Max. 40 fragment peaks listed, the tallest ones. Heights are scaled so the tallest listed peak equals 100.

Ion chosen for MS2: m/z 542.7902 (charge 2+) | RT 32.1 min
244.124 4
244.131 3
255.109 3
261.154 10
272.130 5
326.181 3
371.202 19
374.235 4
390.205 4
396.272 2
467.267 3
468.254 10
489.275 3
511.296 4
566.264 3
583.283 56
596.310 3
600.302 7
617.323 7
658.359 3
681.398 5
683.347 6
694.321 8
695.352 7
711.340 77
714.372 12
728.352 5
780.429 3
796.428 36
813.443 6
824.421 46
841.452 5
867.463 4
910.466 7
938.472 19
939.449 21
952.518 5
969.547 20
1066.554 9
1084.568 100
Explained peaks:
- 261.154: y2 +NK
- 374.235: y3 +L
- 617.323: y5 +DQ
- 714.372: y6 +P
- 813.443: y7 +V
- 969.547: y8 +R
- 272.130: b2 +DR
- 371.202: b3 +V
- 468.254: b4 +P
- 583.283: b5 +D
- 711.340: b6 +Q
- 824.421: b7 +L
- 938.472: b8 +N
- 244.131: y2-NH3
- 600.302: y5-NH3
- 952.518: y8-NH3
- 255.109: b2-NH3
- 694.321: b6-NH3
- 683.347: a6
- 796.428: a7
- 910.466: a8
- 1084.568: prec
Candidate: DRVPDQLNK
ID confidence: 99%
Modifications: none | Elemental formula: C45H77N15O16 | Monoisotopic mass: 1083.5673 Da | Precursor mass error: -1.3 ppm | Backbone bonds with an ion: 8 of 8 | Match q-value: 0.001 | Taxon: Bos taurus | Observed mass: 1083.566 Da | Residues whose order the peaks leave open: none

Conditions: Taxon: Bos taurus. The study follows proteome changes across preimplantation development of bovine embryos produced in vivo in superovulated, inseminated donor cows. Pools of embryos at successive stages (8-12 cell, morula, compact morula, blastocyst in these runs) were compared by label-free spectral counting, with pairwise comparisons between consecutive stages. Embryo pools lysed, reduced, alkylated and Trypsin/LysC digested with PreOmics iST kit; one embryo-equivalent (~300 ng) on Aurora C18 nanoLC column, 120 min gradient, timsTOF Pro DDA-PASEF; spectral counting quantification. Enzyme: trypsin. The data come from timsTOF Pro.